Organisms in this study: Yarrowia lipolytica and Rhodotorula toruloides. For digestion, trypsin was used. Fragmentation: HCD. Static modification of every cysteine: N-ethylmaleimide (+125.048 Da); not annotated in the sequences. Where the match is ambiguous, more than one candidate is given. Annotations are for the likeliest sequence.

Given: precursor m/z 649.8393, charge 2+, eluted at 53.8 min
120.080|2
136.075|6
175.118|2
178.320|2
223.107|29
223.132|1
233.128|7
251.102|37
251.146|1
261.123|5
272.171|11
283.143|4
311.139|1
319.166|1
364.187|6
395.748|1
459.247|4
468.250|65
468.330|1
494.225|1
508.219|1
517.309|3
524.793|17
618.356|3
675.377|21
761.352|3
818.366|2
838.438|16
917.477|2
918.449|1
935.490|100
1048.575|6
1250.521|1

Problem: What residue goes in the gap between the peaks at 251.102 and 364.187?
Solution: A residue mass of 113.084, that of leucine or isoleucine (L/I), matches the observed gap of 113.085.

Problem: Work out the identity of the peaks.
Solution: 175.118 [y1 +R] | 517.309 [y5] | 618.356 [y6 +T] | 675.377 [y7 +G] | 838.438 [y8 +Y] | 935.490 [y9 +P] | 468.250 [y9++] | 1048.575 [y10 +L] | 524.793 [y10++] | 251.102 [b2 +SY] | 364.187 [b3 +L] | 917.477 [y9-H2O] | 459.247 [y9-H2O++] | 223.107 [a2] | 233.128 [int. PY-CO] | 261.123 [int. PY] | 136.075 [imm Y]

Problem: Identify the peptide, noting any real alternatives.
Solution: SYLPYGTSAALR
Confidence: very strong, 99%

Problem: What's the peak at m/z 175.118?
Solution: m/z 175.118 = y1; the last residue (R), charge 1+.

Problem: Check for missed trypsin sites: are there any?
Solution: No, none.

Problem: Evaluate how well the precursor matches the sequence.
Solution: Theoretical m/z 649.8406; mass error -2.0 ppm.

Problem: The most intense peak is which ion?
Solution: Peak m/z 935.490 -> y9: the last 9 residues (PYGTSAALR), charge 1+.